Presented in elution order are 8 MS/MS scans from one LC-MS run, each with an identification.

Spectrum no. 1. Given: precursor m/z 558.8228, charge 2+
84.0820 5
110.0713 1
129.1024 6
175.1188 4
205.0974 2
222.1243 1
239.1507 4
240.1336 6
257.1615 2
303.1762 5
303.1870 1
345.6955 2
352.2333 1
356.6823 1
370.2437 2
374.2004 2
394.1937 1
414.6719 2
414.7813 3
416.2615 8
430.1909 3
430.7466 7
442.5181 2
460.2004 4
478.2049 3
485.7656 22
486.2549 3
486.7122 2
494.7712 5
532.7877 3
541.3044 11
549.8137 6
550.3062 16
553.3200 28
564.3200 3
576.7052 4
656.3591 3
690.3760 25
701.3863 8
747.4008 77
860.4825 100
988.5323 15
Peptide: KQLGHHIGAR
Assignment confidence: 0.99
Theoretical neutral mass: 1115.6312 Da | Share of listed intensity explained: 81% | Observed mass: 1115.631 Da
Fragment annotation: 860.4825 is y8, 747.4008 is y7, 553.3200 is y5, 690.3760 is y6, 550.3062 is precursor-17^2+, 988.5323 is y9, 701.3863 is b6, 416.2615 is y4, 430.7466 is y8^2+, 549.8137 is precursor-18^2+, 240.1336 is b2-17, 303.1762 is y3, 84.0820 is imm. K-17, 494.7712 is y9^2+, 175.1188 is y1, 239.1507 is b2-18, 564.3200 is b5, 486.2549 is y9-17^2+, 345.6955 is y6^2+, 257.1615 is b2, 370.2437 is b3, 374.2004 is y7^2+, 352.2333 is b3-18, 110.0713 is imm. H

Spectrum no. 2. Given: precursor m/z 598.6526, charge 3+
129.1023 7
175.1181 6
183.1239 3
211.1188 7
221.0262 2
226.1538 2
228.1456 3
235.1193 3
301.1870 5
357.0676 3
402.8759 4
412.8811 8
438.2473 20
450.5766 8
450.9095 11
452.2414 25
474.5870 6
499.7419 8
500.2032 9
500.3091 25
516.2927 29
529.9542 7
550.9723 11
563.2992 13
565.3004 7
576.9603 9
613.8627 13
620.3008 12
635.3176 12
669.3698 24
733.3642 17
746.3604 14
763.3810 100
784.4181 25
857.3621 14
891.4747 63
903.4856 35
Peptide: ARPESKPHKQMLSER
Assignment confidence: 0.90
Theoretical neutral mass: 1792.9366 Da | Share of listed intensity explained: 59% | Observed mass: 1792.936 Da
Fragment annotation: 763.3810 is y6, 891.4747 is y7, 903.4856 is b8, 516.2927 is b9^2+, 452.2414 is b8^2+, 669.3698 is b6, 746.3604 is y6-17, 563.2992 is y9^2+, 635.3176 is y5, 211.1188 is b2-17, 175.1181 is y1, 235.1193 is int. PH, 228.1456 is b2, 226.1538 is int. KP

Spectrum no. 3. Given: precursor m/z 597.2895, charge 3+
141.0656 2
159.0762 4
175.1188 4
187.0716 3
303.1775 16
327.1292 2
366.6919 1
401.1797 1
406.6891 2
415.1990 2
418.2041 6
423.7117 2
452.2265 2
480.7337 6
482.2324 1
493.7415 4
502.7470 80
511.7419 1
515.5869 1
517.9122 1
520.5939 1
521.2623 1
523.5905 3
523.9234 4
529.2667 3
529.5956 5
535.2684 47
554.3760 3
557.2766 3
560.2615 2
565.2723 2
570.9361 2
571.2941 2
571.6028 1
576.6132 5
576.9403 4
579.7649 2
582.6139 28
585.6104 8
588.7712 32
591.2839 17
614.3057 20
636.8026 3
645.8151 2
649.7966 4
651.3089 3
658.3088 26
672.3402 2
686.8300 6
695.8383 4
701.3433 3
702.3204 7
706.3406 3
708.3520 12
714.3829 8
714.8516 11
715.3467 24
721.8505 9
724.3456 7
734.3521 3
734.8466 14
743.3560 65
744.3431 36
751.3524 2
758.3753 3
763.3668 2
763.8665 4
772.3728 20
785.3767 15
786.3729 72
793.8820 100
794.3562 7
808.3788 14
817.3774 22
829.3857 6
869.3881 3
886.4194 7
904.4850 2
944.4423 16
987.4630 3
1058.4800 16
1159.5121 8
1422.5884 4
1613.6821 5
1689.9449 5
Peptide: GETGLRGDTGNTGRDGAR
Assignment confidence: 0.99
Theoretical neutral mass: 1788.8463 Da | Share of listed intensity explained: 71% | Observed mass: 1788.847 Da
Fragment annotation: 793.8820 is y16-17^2+, 502.7470 is y10^2+, 786.3729 is b8, 743.3560 is y15-17^2+, 535.2684 is y16^3+, 744.3431 is b15^2+, 588.7712 is y12^2+, 658.3088 is y13-17^2+, 715.3467 is y7-17, 614.3057 is y6-17, 591.2839 is precursor-18^3+, 944.4423 is b10, 1058.4800 is b11, 303.1775 is y3, 808.3788 is b17^2+, 714.8516 is y14-17^2+, 886.4194 is y9-17, 829.3857 is y8-17, 686.8300 is b14^2+, 418.2041 is y4, 175.1188 is y1, 159.0762 is a2, 493.7415 is y10-18^2+, 758.3753 is a8, 557.2766 is y5-17, 187.0716 is b2, 987.4630 is y10-17, 415.1990 is y8-17^2+, 452.2265 is y9^2+, 560.2615 is y11^2+, 423.7117 is y8^2+, 327.1292 is b4-18, 579.7649 is y12-18^2+, 401.1797 is y4-17, 366.6919 is y7^2+

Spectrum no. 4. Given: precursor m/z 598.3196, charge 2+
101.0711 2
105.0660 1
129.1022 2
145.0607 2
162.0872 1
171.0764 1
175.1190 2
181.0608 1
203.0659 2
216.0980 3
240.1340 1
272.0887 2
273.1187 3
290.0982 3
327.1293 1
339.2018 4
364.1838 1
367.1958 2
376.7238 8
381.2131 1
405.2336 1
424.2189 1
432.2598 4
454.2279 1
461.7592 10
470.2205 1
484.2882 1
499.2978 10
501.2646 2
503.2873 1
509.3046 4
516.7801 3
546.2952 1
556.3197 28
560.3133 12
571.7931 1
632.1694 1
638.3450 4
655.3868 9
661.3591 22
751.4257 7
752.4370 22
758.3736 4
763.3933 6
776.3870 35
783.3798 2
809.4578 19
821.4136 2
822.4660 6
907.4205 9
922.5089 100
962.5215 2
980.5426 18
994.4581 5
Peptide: SQGTALEKYAK
Assignment confidence: 0.90
Theoretical neutral mass: 1194.6245 Da | Share of listed intensity explained: 14% | Observed mass: 1194.625 Da
Fragment annotation: 980.5426 is y9, 751.4257 is y6, 822.4660 is y7, 509.3046 is y4, 638.3450 is y5, 273.1187 is b3, 216.0980 is b2, 962.5215 is y9-18, 129.1022 is y1-18, 101.0711 is imm. Q, 546.2952 is y10-17^2+, 381.2131 is y3, 364.1838 is y3-17

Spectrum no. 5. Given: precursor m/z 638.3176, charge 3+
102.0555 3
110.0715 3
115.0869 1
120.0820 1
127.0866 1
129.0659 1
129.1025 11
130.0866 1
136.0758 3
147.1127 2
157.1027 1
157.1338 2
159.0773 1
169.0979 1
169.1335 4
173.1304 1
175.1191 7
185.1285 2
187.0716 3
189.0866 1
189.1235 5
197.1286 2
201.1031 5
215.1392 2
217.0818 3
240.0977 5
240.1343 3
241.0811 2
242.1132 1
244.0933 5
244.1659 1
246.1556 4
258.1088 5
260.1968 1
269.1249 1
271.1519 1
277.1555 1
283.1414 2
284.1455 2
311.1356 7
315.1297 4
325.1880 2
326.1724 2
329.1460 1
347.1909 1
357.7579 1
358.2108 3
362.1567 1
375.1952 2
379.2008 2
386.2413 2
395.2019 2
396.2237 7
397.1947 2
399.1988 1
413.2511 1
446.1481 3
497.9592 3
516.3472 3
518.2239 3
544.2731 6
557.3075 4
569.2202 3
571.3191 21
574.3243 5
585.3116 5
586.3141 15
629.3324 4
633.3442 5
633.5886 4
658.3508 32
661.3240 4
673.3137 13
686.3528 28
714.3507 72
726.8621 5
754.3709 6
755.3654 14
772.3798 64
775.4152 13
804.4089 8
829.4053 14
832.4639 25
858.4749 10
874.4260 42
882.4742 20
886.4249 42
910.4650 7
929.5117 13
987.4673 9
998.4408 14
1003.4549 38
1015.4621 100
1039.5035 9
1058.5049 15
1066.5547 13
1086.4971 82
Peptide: NRVGTGEPVETDSPVEAR
Assignment confidence: 0.99
Theoretical neutral mass: 1911.9286 Da | Share of listed intensity explained: 40% | Observed mass: 1911.931 Da
Fragment annotation: 714.3507 is b7, 772.3798 is y15^2+, 874.4260 is y8, 1003.4549 is y9, 658.3508 is y6, 686.3528 is a7, 571.3191 is y5, 882.4742 is a9, 755.3654 is y7-18, 1039.5035 is b10, 175.1191 is y1, 910.4650 is b9, 585.3116 is b6, 246.1556 is y2, 102.0555 is imm. E, 326.1724 is int. EPV, 397.1947 is b8-18^2+, 375.1952 is y3, 277.1555 is y5-18^2+, 271.1519 is b2

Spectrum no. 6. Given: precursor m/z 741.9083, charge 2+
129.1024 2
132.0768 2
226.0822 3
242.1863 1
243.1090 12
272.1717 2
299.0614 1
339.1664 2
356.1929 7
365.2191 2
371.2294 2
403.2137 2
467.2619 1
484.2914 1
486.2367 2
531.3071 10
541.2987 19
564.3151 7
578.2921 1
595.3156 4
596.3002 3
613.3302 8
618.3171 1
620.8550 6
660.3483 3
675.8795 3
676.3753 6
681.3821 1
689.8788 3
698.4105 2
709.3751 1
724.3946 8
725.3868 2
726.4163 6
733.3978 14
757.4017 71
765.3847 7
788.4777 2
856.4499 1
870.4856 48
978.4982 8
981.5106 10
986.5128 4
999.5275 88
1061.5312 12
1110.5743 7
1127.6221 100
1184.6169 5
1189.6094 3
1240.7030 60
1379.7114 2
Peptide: NQLKELPEKMPR
Assignment confidence: 0.99
Theoretical neutral mass: 1481.8024 Da | Share of listed intensity explained: 84% | Observed mass: 1481.802 Da
Fragment annotation: 1127.6221 is y9, 999.5275 is y8, 757.4017 is y6, 1240.7030 is y10, 870.4856 is y7, 733.3978 is precursor-17^2+, 243.1090 is b2, 531.3071 is y4, 981.5106 is y8-18, 613.3302 is b5, 356.1929 is b3, 564.3151 is y9^2+, 676.3753 is y11-17^2+, 620.8550 is y10^2+, 726.4163 is b6, 595.3156 is b5-18, 226.0822 is b2-17, 675.8795 is y11-18^2+, 596.3002 is b5-17, 660.3483 is y5, 339.1664 is b3-17, 272.1717 is y2, 403.2137 is y3, 486.2367 is int. PEKM, 371.2294 is int. LKE, 467.2619 is b4-17, 242.1863 is int. LK, 484.2914 is b4

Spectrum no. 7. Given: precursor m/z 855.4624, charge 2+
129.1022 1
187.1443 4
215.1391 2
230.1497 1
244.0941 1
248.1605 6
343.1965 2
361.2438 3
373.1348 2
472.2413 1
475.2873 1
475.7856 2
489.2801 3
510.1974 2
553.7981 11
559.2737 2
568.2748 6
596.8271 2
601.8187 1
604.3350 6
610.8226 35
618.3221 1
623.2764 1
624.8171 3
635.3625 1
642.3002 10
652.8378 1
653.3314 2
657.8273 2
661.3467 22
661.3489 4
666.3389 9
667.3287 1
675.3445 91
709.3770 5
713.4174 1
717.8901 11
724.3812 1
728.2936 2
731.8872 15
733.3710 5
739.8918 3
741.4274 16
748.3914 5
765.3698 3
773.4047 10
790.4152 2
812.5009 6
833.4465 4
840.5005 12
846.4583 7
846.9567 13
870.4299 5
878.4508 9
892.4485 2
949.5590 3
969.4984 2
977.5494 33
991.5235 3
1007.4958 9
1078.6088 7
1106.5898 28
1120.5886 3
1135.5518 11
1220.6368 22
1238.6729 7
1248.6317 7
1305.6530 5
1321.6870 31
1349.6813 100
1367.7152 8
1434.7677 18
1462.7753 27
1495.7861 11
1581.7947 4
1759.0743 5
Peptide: TLQELRVHENEITK
Assignment confidence: 0.99
Theoretical neutral mass: 1708.9108 Da | Share of listed intensity explained: 79% | Observed mass: 1708.910 Da
Fragment annotation: 1349.6813 is b11, 675.3445 is b11^2+, 610.8226 is b10^2+, 977.5494 is b8, 1321.6870 is a11, 1106.5898 is b9, 1462.7753 is b12, 1220.6368 is b10, 1434.7677 is a12, 741.4274 is b6, 731.8872 is b12^2+, 846.9567 is precursor-17^2+, 840.5005 is b7, 1495.7861 is y12, 553.7981 is b9^2+, 773.4047 is b13-18^2+, 666.3389 is b11-18^2+, 1367.7152 is y11, 1238.6729 is y10, 846.4583 is precursor-18^2+, 812.5009 is a7, 604.3350 is y5, 248.1605 is y2, 870.4299 is y7, 733.3710 is y6, 748.3914 is y12^2+, 187.1443 is a2, 489.2801 is b8^2+, 361.2438 is y3, 949.5590 is a8, 739.8918 is y12-17^2+, 510.1974 is int. HENE, 969.4984 is y8, 343.1965 is b3, 373.1348 is int. ENE, 215.1391 is b2, 129.1022 is y1-18, 230.1497 is y2-18, 472.2413 is b4, 244.0941 is int. EN, 601.8187 is b10-18^2+

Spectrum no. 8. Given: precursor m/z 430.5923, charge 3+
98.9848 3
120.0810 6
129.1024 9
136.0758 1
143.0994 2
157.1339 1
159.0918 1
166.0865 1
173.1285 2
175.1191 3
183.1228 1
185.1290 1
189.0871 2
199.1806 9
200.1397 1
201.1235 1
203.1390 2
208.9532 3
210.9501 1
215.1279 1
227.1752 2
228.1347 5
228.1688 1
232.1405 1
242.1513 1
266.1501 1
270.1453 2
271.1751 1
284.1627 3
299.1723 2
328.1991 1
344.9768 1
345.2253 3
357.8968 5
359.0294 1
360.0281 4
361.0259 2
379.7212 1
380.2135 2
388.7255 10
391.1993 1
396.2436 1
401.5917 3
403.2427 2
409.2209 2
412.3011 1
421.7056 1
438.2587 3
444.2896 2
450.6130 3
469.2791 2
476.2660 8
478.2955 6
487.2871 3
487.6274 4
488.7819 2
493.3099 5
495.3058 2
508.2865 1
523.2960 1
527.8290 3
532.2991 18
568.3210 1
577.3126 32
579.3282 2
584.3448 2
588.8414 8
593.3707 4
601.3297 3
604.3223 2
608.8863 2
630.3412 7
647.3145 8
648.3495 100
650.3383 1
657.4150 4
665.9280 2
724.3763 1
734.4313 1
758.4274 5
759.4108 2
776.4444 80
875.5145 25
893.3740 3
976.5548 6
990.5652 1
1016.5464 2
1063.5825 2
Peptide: ILSTVKATMLGR
Assignment confidence: 0.99
Theoretical neutral mass: 1288.7537 Da | Share of listed intensity explained: 70% | Observed mass: 1288.755 Da
Fragment annotation: 648.3495 is y6, 776.4444 is y7, 577.3126 is y5, 875.5145 is y8, 532.2991 is y10^2+, 388.7255 is y7^2+, 199.1806 is a2, 588.8414 is y11^2+, 476.2660 is y4, 630.3412 is y6-18, 976.5548 is y9, 758.4274 is y7-18, 438.2587 is y8^2+, 345.2253 is y3, 175.1191 is y1, 759.4108 is y7-17, 227.1752 is b2, 488.7819 is y9^2+, 189.0871 is int. ST, 173.1285 is int. LS-28, 380.2135 is y7-17^2+, 1063.5825 is y10, 200.1397 is int. KA, 328.1991 is y3-17, 232.1405 is y2, 379.7212 is y7-18^2+, 523.2960 is y10-18^2+, 201.1235 is int. LS, 228.1688 is int. VK

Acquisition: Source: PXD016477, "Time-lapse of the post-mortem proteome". Sample organism: Mus musculus. This study follows the proteome of the mouse mandible (dentary) through post-mortem time to see which cellular pathways persist or change after death. Dentaries from adult male mice kept at 21 °C after death were collected at 1, 3, 6, 24, 96, 168 and 720 h post-mortem, with three or four dentaries per time point, and compared by label-free spectral counting. Dentaries cleaned, crushed, HCl-demineralised; pellet resuspended in ammonium bicarbonate/DTT/urea, trypsin digested; nano-LC C18 120 min gradient on Q Exactive, DDA top-10, label-free spectral counting. Experimental condition: strain: CBB6F1; material: mandible (dentary); genotype: wild type; treatment: post-mortem at 21 °C; time: 24 h post-mortem. The enzyme used for digestion was trypsin. Spectra were acquired on Q Exactive.